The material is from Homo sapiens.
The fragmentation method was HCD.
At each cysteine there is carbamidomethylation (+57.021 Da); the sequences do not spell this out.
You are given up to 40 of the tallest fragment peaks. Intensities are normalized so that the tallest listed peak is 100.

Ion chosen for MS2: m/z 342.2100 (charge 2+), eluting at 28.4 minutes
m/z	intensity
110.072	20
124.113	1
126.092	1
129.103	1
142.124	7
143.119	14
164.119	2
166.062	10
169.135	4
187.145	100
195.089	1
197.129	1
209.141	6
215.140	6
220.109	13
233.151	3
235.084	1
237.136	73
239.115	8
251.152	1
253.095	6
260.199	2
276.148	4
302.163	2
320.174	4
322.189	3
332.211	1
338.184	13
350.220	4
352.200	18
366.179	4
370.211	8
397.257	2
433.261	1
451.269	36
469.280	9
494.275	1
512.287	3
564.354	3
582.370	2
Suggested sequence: TIVHTL
Conf.: 90%
Molecular formula: C31H54N8O9 | Precursor error: +5.9 ppm | Matched intensity: 79% | Cleavages seen: 4 of 5 | Source protein: Large ribosomal subunit protein uL22m (MRPL22, Q9NWU5) | Taxon: Homo sapiens | Observed mass: 682.405 Da | Residues the ladder does not order: T5-L6
Peaks accounted for: a2 = 187.15; internal VH = 237.14; b4 = 451.27; immonium H = 110.07; y3-H2O = 352.20; internal VHT = 338.18; y4 = 469.28; y3 = 370.21; internal HT = 239.12; b2 = 215.14; internal VH-CO = 209.14; internal IVH = 350.22; internal VHT-H2O = 320.17; y2 = 233.15; y5-H2O = 564.35; y5 = 582.37; b4-H2O = 433.26; b2-H2O = 197.13